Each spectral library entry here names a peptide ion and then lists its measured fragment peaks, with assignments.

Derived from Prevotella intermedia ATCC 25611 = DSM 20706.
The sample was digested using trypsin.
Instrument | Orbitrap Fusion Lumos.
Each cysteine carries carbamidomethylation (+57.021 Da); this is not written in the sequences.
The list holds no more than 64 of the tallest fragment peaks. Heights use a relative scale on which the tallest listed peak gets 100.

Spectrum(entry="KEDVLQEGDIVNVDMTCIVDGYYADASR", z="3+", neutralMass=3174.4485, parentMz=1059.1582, masses=[129.10, 136.07, 175.12, 178.25, 186.12, 186.81, 196.22, 214.12, 223.31, 242.15, 246.13, 258.15, 262.09, 262.15, 284.11, 289.10, 329.15, 330.11, 333.19, 368.64, 375.17, 413.13, 428.21, 448.22, 472.24, 519.25, 530.35, 564.28, 585.32, 613.82, 642.30, 654.25, 682.31, 713.38, 720.37, 769.37, 777.89, 778.39, 842.42, 845.38, 902.40, 997.79, 1014.47, 1017.43, 1022.98, 1102.45, 1116.49, 1127.56, 1198.61, 1199.09, 1226.62, 1229.58, 1340.67, 1341.66, 1372.58, 1378.70, 1389.61, 1439.74, 1440.72, 1472.64, 1490.66, 1554.76, 1622.70, 1736.72], heights=[4, 4, 10, 7, 10, 4, 4, 17, 4, 4, 10, 4, 7, 5, 5, 4, 15, 7, 33, 4, 4, 5, 7, 7, 10, 14, 5, 6, 8, 5, 5, 4, 31, 9, 8, 7, 8, 10, 12, 15, 100, 5, 31, 75, 5, 5, 87, 32, 6, 8, 36, 35, 14, 8, 5, 6, 30, 11, 5, 5, 22, 11, 5, 9], ann=["", "imm Y", "y1", "", "VN-28 internal", "", "", "VN internal", "", "LQ internal", "", "b2", "TC internal", "y2", "", "", "NVD internal", "", "y3", "", "TCI internal", "", "LQEG internal", "y4", "b4", "y5", "", "b10(2+)", "b5", "b11(2+)", "", "", "y6", "b6", "b13(2+)", "b14-17(2+)", "b14(2+)", "b14(2+) M+1", "b7", "y7", "y8", "", "b9", "y9", "", "", "y10", "b10", "", "", "b11", "y11", "b12", "", "y12-17", "", "y12", "b13", "", "y13-18", "y13", "b14", "", "y15"])
Estimated probability: 99%

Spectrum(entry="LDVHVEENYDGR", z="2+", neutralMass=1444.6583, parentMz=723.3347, masses=[110.07, 129.10, 158.09, 166.06, 175.12, 178.13, 178.25, 201.12, 206.13, 209.14, 215.11, 220.11, 229.12, 232.14, 237.13, 321.16, 328.19, 330.14, 336.20, 347.17, 348.17, 352.16, 366.18, 380.16, 419.24, 420.22, 437.25, 451.23, 465.25, 479.22, 510.23, 536.32, 550.74, 559.75, 564.31, 594.29, 600.78, 607.25, 609.28, 624.27, 631.31, 666.79, 693.36, 714.33, 714.83, 735.30, 753.32, 822.40, 864.35, 882.36, 887.35, 892.35, 936.44, 945.40, 963.42, 964.40, 981.43, 986.42, 991.41, 1032.40, 1101.46, 1118.48, 1214.53, 1217.55], heights=[30, 2, 2, 4, 3, 2, 2, 2, 2, 14, 2, 5, 10, 50, 30, 2, 2, 1, 7, 3, 2, 5, 2, 5, 3, 2, 21, 1, 43, 2, 4, 9, 4, 75, 17, 2, 1, 2, 28, 13, 4, 8, 6, 5, 5, 2, 22, 3, 7, 100, 5, 1, 2, 2, 2, 2, 99, 4, 2, 3, 2, 20, 7, 3], ann=["imm H", "", "y1-17", "", "y1", "", "", "a2", "", "VH-28 internal", "y2-17", "", "b2", "y2", "VH internal", "", "b3", "y3-17", "VHV internal", "y3", "HVE-18 internal", "DVH internal", "HVE internal", "", "", "", "a4", "DVHV internal", "b4", "", "y4", "a5", "y9-18(2+)", "y9(2+)", "b5", "", "", "y5-17", "y10(2+)", "y5", "", "y11(2+)", "b6", "parent-18(2+)", "parent-17(2+)", "y6-18", "y6", "b7", "y7-18", "y7", "", "", "b8", "", "y8-18", "y8-17", "y8", "", "", "", "y9-17", "y9", "b10", "y10"])
Estimated probability: 99%

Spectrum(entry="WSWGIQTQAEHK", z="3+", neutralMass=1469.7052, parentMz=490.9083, masses=[101.07, 110.07, 130.06, 130.09, 132.08, 143.12, 147.11, 156.08, 159.09, 170.06, 171.11, 187.09, 212.10, 214.08, 228.11, 229.10, 230.11, 244.11, 246.12, 257.09, 266.16, 267.11, 271.12, 274.12, 279.15, 284.10, 284.17, 331.14, 338.15, 395.20, 397.17, 412.21, 412.70, 415.18, 416.23, 421.21, 444.22, 472.20, 475.90, 484.25, 499.21, 500.19, 506.26, 517.22, 567.26, 585.28, 590.79, 594.30, 595.28, 599.30, 612.31, 630.30, 642.82, 695.35, 713.36, 806.38, 807.37, 823.40, 824.39, 841.42, 954.50, 993.51, 994.50, 1011.52], heights=[16, 7, 34, 4, 21, 13, 8, 4, 100, 21, 4, 6, 4, 4, 6, 4, 5, 11, 24, 14, 11, 4, 5, 21, 8, 4, 28, 16, 4, 6, 5, 7, 11, 8, 4, 5, 5, 11, 5, 31, 6, 12, 11, 6, 5, 7, 8, 7, 14, 8, 17, 5, 6, 5, 56, 7, 5, 8, 26, 25, 6, 4, 6, 26], ann=["imm Q", "imm H", "", "y1-17", "", "GI-28 internal", "y1", "", "imm W", "", "GI internal", "", "QT-18 internal", "", "", "", "QT internal", "WG internal", "a2", "", "y2-18", "EH internal", "", "b2", "", "", "y2", "SWG internal", "AEH internal", "y3-18", "", "y7-18(2+)", "y7-17(2+)", "", "", "y7(2+)", "SWGI internal", "", "", "y4", "b4-18", "", "y9(2+)", "b4", "", "", "y10-17(2+)", "y5-18", "y5-17", "y10(2+)", "y5", "b5", "y11(2+)", "y6-18", "y6", "", "", "y7-18", "y7-17", "y7", "y8", "y9-18", "y9-17", "y9"])
Estimated probability: 99%

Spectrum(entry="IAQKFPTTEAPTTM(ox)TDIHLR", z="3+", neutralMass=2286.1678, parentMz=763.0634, masses=[129.10, 157.13, 171.11, 175.12, 185.13, 199.11, 200.10, 239.15, 240.13, 257.16, 282.14, 288.20, 302.13, 313.19, 425.26, 429.20, 441.28, 475.27, 492.75, 500.24, 501.76, 508.77, 538.35, 552.28, 557.27, 560.36, 568.81, 570.34, 582.80, 588.35, 591.80, 600.81, 636.32, 647.30, 653.37, 754.42, 775.40, 786.45, 832.42, 837.46, 850.42, 850.92, 885.44, 886.44, 887.50, 901.46, 903.46, 923.95, 938.50, 956.50, 974.49, 988.51, 1002.50, 1016.54, 1039.55, 1069.56, 1087.58, 1103.55, 1118.59, 1136.61, 1182.59, 1200.60, 1207.64, 1271.64], heights=[15, 20, 16, 19, 27, 20, 8, 11, 14, 8, 15, 11, 7, 23, 30, 11, 16, 9, 10, 22, 12, 11, 35, 8, 8, 7, 20, 14, 10, 46, 11, 95, 13, 11, 22, 45, 15, 9, 9, 21, 21, 25, 9, 9, 8, 28, 15, 13, 29, 7, 10, 11, 47, 19, 20, 9, 46, 33, 9, 72, 15, 100, 10, 19], ann=["", "a2", "PT-28 internal", "y1", "b2", "PT internal", "AQ internal", "", "", "QK internal", "", "y2", "TEA internal", "b3", "y3", "PTTE internal", "b4", "AQKF internal", "y8-18(2+)", "PTTEA internal", "y8(2+)", "b9(2+)", "y4", "y9(2+)", "", "a5", "y10-64(2+)", "b5-18", "", "b5", "y10-18(2+)", "y10(2+)", "y11(2+)", "", "y5", "y6", "", "b7", "", "y7-64", "y15(2+)", "y15(2+) M+1", "", "", "b8", "y7", "", "y16(2+)", "y8-64", "", "", "", "y8", "b9", "y9-64", "b10-18", "b10", "y9", "", "y10-64", "y10-18", "y10", "y11-64", "y11"])
Estimated probability: 99%

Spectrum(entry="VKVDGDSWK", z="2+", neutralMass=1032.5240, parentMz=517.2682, masses=[84.08, 86.10, 101.11, 110.07, 120.08, 129.10, 130.09, 136.08, 147.11, 157.13, 159.09, 175.12, 183.15, 185.16, 199.18, 211.14, 218.15, 221.09, 228.17, 230.05, 256.17, 309.23, 327.24, 331.23, 333.19, 343.20, 375.11, 414.23, 420.22, 442.27, 445.21, 459.22, 467.73, 479.72, 509.27, 515.25, 543.18, 561.19, 592.27, 632.27, 642.25, 660.26, 687.31, 689.29, 704.34, 707.30, 757.39, 757.49, 788.36, 806.37, 817.42, 821.38, 849.45, 869.39, 888.45, 906.47, 934.46], heights=[11, 6, 2, 2, 1, 100, 5, 5, 11, 1, 3, 1, 4, 2, 1, 2, 3, 1, 14, 2, 6, 2, 4, 1, 5, 1, 1, 4, 7, 2, 2, 6, 25, 1, 4, 1, 2, 1, 11, 2, 1, 2, 1, 1, 3, 20, 1, 1, 4, 60, 2, 2, 1, 1, 2, 7, 4], ann=["imm K-17", "", "imm K", "", "", "y1-18", "y1-17", "", "y1", "", "imm W", "", "", "", "", "b2-17", "", "", "b2", "", "", "b3-18", "b3", "", "y2", "KVD internal", "DGDS internal", "", "y3", "b4", "", "y8-17(2+)", "y8(2+)", "", "", "", "", "", "y5", "", "", "", "", "y6-18", "", "y6", "", "", "y7-18", "y7", "", "", "", "", "", "", "y8"])
Estimated probability: 99%